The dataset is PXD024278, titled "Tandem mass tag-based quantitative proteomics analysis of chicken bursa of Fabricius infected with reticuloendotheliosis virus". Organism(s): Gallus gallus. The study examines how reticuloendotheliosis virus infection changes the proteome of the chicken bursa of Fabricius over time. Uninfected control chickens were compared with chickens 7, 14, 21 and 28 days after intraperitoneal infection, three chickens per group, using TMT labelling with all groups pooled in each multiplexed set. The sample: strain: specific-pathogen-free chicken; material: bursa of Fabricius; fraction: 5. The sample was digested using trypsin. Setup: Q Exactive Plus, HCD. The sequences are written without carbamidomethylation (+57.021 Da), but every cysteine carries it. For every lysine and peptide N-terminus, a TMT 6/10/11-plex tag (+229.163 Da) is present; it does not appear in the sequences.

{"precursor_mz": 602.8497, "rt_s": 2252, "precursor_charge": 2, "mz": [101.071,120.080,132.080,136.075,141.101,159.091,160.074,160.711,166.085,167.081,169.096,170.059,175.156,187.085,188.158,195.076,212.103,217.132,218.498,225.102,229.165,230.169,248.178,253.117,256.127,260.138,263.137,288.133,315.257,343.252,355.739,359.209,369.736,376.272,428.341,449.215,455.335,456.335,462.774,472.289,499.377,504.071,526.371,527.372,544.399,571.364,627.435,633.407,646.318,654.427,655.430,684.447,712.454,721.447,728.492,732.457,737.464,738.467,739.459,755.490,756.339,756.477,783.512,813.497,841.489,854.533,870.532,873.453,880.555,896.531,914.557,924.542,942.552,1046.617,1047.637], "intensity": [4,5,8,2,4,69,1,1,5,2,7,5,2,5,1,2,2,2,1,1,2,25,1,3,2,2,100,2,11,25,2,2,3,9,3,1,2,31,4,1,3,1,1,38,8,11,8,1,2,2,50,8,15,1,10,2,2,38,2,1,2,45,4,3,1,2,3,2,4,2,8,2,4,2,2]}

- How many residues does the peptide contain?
  8 amino acid residues.

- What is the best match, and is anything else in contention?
  ILAQTWPF, very strong, 99%

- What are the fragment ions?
  166.085: y1 | 263.137: y2 | 449.215: y3 | 343.252: b1 | 456.335: b2 | 527.372: b3 | 655.430: b4 | 756.477: b5 | 942.552: b6 | 738.467: b5-H2O | 924.542: b6-H2O | 315.257: a1 | 428.341: a2 | 499.377: a3 | 627.435: a4 | 914.557: a6 | 260.138: internal-TW-CO | 288.133: internal-TW | 101.071: imm Q | 120.080: imm F | 159.091: imm W | 230.169: cleaved tag